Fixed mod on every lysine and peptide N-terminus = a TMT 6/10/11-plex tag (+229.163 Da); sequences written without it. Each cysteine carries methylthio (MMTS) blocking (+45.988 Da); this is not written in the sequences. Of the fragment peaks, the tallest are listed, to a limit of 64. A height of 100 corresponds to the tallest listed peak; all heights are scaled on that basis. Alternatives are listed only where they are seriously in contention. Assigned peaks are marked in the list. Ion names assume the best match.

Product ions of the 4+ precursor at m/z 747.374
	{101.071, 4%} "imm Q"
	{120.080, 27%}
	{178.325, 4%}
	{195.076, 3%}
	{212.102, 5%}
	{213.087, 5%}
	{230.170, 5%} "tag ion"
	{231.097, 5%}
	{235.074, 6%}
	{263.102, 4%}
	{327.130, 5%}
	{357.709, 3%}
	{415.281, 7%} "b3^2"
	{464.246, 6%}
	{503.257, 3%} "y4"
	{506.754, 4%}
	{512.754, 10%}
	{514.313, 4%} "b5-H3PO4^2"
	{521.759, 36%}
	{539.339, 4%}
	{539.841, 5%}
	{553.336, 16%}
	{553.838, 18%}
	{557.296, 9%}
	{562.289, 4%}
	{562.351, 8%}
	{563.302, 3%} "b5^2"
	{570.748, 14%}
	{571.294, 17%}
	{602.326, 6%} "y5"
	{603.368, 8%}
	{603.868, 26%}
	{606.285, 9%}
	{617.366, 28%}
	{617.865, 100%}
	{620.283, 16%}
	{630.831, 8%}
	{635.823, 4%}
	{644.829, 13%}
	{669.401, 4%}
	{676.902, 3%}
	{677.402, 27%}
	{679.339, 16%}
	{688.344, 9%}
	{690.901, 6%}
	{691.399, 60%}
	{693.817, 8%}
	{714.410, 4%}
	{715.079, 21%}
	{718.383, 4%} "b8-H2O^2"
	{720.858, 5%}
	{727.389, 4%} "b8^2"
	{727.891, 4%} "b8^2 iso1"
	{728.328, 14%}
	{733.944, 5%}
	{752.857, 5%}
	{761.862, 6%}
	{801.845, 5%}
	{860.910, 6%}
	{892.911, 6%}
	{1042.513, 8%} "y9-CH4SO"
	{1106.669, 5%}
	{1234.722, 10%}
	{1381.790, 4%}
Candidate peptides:
* KLET[Phospho]DISQIQGEM[Oxidation]EDIVQEAR: highly likely
PTMs: phosphorylation on T4 and oxidation on M13 | Molecular formula: C117[13C]8H211N30[15N]2O47PS | Matched intensity: 7% | Bond coverage: 5 of 20 | Neutral mass: 2985.467 Da | Order taken from the database: K1-E3, T4-D5, I6-Q8, I9-I16, Q18-R21

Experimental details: The sample material stems from Mus musculus. Recorded for this sample: strain: C57BL/6J; material: quadriceps muscle; extract: TiO2 phosphopeptide enrichment (acetyl-lysine flow-through); sex: female; mixed groups: young, aged, aged + Corylin, pooled reference. Digest: trypsin. Instrument for these spectra: Orbitrap Fusion Lumos.